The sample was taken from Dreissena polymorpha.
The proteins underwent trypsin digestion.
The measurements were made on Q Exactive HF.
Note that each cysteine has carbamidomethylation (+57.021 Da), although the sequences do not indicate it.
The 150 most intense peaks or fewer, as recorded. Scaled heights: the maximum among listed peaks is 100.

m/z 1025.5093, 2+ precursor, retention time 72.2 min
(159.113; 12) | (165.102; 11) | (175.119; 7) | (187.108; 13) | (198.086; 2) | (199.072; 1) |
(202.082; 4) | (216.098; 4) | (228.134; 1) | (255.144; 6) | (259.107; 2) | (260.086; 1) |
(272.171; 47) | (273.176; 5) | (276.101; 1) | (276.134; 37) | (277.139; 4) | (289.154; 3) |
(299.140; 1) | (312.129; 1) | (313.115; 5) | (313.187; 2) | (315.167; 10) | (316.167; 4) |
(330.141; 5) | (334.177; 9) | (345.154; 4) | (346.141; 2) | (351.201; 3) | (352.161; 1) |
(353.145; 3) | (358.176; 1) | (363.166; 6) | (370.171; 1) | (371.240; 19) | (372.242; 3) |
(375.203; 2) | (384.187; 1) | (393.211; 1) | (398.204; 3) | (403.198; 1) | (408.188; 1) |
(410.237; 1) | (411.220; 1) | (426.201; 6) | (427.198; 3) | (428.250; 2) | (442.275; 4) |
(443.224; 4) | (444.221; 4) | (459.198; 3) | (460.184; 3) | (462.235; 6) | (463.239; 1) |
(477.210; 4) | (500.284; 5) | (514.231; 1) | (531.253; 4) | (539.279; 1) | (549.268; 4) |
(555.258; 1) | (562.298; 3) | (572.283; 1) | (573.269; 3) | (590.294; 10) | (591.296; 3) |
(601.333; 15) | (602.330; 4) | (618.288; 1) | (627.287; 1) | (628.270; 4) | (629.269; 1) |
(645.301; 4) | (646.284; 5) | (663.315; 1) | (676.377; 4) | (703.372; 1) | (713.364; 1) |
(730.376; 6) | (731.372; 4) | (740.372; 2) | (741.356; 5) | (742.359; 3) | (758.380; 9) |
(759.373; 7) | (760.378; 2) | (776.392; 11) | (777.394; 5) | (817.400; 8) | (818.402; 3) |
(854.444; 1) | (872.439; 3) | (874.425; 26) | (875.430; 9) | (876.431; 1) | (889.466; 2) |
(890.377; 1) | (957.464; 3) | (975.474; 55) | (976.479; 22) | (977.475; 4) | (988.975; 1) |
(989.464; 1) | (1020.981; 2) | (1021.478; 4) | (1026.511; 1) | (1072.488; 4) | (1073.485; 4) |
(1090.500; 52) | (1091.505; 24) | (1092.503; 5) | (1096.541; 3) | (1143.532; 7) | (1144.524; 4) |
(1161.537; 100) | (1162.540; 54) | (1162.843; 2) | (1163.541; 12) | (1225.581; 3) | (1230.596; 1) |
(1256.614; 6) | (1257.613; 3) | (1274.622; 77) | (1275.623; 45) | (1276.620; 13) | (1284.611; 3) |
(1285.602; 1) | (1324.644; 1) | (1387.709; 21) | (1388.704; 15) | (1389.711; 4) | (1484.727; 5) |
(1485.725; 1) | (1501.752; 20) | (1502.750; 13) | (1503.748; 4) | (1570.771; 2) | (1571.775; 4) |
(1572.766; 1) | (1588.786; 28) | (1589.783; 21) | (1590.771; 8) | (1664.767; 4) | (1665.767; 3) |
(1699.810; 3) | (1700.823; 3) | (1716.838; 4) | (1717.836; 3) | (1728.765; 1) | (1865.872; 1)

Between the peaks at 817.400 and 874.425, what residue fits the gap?
Observed 57.025, residue mass 57.021, matched to glycine (G).

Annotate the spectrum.
ion	m/z
a2	159.113
y1	175.119
b2	187.108
int QS-H2O	198.086
int SN	202.082
int QS	216.098
int NL	228.134
y2-NH3	255.144
y2	272.171
y2 M+1	273.176
int FQ	276.134
int FQ M+1	277.139
int QSN-H2O	312.129
int SNL	315.167
int SNL M+1	316.167
int QSN	330.141
b3	334.177
int FQS-H2O	345.154
int FQS	363.166
y3	371.240
y3 M+1	372.242
int VFQ	375.203
int SNLL	428.250
int QSNL	443.224
b4-H2O	444.221
b4	462.235
b4 M+1	463.239
int FQSN	477.210
y4	500.284
b5-H2O	531.253
b5	549.268
y5	601.333
b6-H2O	645.301
b6-NH3	646.284
b6	663.315
y6	730.376
b7-H2O	758.380
b7-NH3	759.373
b7-NH3 M+1	760.378
b7	776.392
b7 M+1	777.394
y7	817.400
y7 M+1	818.402
y8	874.425
y8 M+1	875.430
y8 M+2	876.431
y9-H2O	957.464
y9	975.474
y9 M+1	976.479
y9 M+2	977.475
y10-H2O	1072.488
y10-H2O M+1	1073.485
y10	1090.500
y10 M+1	1091.505
y10 M+2	1092.503
y11-H2O	1143.532
y11	1161.537
y11 M+1	1162.540
y11 M+2	1163.541
y12-H2O	1256.614
y12-H2O M+1	1257.613
y12	1274.622
y12 M+1	1275.623
y12 M+2	1276.620
y13	1387.709
y13 M+1	1388.704
y13 M+2	1389.711
y14-NH3	1484.727
y14-NH3 M+1	1485.725
y14	1501.752
y14 M+1	1502.750
y14 M+2	1503.748
y15-H2O	1570.771
y15	1588.786
y15 M+1	1589.783
y16-NH3	1699.810
y16-NH3 M+1	1700.823
y16	1716.838
y16 M+1	1717.836

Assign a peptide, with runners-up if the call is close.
{"SVFQSNLLADTGSETEVPR": "very strong"}
Apparently also in the isolation window: SGDACM(+15.99)ADLVPSKPM(+15.99)CVEAFSDYAPLGR, charge 3, m/z 1026.12; its peaks: b3 260.086, y4 442.275, y6 676.377, y10 1096.541, y11 1225.581, y12 1324.644, y15 1728.765